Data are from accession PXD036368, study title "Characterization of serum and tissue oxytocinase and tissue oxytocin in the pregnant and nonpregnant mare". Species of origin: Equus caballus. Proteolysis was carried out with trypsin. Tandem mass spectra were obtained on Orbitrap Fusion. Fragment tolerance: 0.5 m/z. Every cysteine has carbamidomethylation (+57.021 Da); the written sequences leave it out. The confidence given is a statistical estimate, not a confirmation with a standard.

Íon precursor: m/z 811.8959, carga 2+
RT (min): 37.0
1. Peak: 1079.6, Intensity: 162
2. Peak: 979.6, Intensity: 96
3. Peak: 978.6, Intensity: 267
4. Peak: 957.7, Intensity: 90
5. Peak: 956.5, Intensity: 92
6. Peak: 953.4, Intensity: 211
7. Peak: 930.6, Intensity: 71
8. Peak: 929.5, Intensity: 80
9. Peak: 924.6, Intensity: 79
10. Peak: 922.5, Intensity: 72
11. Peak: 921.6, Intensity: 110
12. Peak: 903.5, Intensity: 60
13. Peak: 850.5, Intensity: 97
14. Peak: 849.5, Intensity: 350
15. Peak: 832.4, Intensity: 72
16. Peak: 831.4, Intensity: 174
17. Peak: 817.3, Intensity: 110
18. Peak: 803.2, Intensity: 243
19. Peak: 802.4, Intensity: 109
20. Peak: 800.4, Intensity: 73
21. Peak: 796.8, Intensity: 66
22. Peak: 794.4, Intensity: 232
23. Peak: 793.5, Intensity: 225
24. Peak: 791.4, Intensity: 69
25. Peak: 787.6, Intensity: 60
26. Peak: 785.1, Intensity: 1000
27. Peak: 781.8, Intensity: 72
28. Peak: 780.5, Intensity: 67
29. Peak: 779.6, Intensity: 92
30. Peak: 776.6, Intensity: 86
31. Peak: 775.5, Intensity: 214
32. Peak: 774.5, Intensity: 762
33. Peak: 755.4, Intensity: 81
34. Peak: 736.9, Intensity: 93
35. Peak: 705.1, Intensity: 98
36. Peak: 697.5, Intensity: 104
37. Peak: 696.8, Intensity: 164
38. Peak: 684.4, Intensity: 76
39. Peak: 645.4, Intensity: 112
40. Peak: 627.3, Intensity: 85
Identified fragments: 774.5 -> y7, 921.6 -> y8 +F, 978.6 -> y9 +G, 1079.6 -> y10 +T, 705.1 -> y13^2 +SEL, 645.4 -> b6, 849.5 -> b8 +GF, 627.3 -> b6-18, 684.4 -> b7-18, 831.4 -> b8-18, 803.2 -> p-18^2, 775.5 -> y7+i, 850.5 -> b8+i, 922.5 -> y8+i, 979.6 -> y9+i
Putative peptide: DVSELTGFPQM[+15.9949]LGGR
Match confidence: probable
Modifications: oxidation on M11; Share of listed intensity explained: 46%; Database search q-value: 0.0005; Source protein: Bifunctional purine biosynthesis protein ATIC (ATIC, F7C555); Taxon: Equus caballus; Precursor neutral mass: 1621.777 Da